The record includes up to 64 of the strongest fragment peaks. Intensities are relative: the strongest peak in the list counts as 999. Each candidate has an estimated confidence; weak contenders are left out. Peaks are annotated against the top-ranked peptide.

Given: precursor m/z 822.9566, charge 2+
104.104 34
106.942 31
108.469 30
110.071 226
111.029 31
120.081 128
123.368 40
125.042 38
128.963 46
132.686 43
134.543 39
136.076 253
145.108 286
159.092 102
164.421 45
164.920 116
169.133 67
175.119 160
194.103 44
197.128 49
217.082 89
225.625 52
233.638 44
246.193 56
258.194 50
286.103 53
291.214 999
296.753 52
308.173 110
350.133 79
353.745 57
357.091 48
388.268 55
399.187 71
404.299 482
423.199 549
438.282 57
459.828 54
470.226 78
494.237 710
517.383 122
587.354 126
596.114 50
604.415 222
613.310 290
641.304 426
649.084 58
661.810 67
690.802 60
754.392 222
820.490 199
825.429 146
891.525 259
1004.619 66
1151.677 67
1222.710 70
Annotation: 120.081 [F immonium]; 136.076 [Y immonium]; 145.108 [cleaved tag]; 217.082 [SE internal]; 291.214 [y1+]; 308.173 [b1+]; 404.299 [y2+]; 423.199 [b2+]; 494.237 [b3+]; 517.383 [y3+]; 604.415 [y4+]; 613.310 [a4+]; 641.304 [b4+]; 754.392 [b5+]; 820.490 [y6+]; 825.429 [b6+]; 891.525 [y7+]; 1004.619 [y8+]; 1151.677 [y9+]; 1222.710 [y10+]
Best candidate: [iTRAQ4plex]-YDAFLASESLIK[iTRAQ4plex]
How sure: almost certain, 99%
Other possibilities: none close
Modifications: an iTRAQ 4-plex tag on the N-terminus and an iTRAQ 4-plex tag on K12; Molecular formula: C71[13C]6H121N15[15N]2O22; Intensity explained: 71%; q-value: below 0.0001; Taxon: Mus musculus; Observed mass: 1643.899 Da

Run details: Organism(s): Mus musculus. Experimental condition: material: sperm; itraq mix: Cmtm4 knockout and wild type. Enzymatic digestion was performed using trypsin. Instrument | Q Exactive.